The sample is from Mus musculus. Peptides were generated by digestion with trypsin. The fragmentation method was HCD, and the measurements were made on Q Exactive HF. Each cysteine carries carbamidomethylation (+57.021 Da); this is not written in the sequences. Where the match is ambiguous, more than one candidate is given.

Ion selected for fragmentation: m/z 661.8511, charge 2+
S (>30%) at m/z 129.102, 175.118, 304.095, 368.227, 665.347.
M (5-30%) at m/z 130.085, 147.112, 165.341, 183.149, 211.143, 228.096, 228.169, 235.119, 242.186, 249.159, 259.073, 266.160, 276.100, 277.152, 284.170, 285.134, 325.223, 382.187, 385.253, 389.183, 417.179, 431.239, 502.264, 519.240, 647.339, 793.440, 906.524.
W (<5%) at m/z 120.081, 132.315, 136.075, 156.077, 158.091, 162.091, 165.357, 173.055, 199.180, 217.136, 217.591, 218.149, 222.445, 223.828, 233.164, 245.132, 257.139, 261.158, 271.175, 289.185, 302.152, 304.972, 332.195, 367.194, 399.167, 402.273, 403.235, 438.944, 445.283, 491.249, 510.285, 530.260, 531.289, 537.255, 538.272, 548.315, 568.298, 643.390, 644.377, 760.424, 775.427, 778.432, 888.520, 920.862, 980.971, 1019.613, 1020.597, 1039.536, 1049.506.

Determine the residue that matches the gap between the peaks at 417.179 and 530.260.
Subtraction gives 113.081, which matches the residue mass of leucine or isoleucine (L/I) (113.084).

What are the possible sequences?
N(deam)GMILKPHFHK
Match probability: 98%

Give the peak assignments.
  147.112 y1
  284.170 y2
  431.239 y3
  568.298 y4
  665.347 y5
  793.440 y6
  906.524 y7
  1019.613 y8
  173.055 b2
  304.095 b3
  417.179 b4
  530.260 b5
  1039.536 b9
  129.102 y1-H2O
  130.085 y1-NH3
  266.160 y2-H2O
  399.167 b4-H2O
  276.100 a3
  389.183 a4
  502.264 a5
  302.152 int(GMI)
  382.187 int(PHF)
  120.081 imm F

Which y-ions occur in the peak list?
y1, y2, y3, y4, y5, y6, y7 and y8.

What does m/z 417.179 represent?
That peak, m/z 417.179, is b4: the first 4 residues (NGMI), charge 1+.

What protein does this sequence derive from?
Large ribosomal subunit protein eL13 (Rpl13, P47963), residues 6 to 16.

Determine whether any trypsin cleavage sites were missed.
No.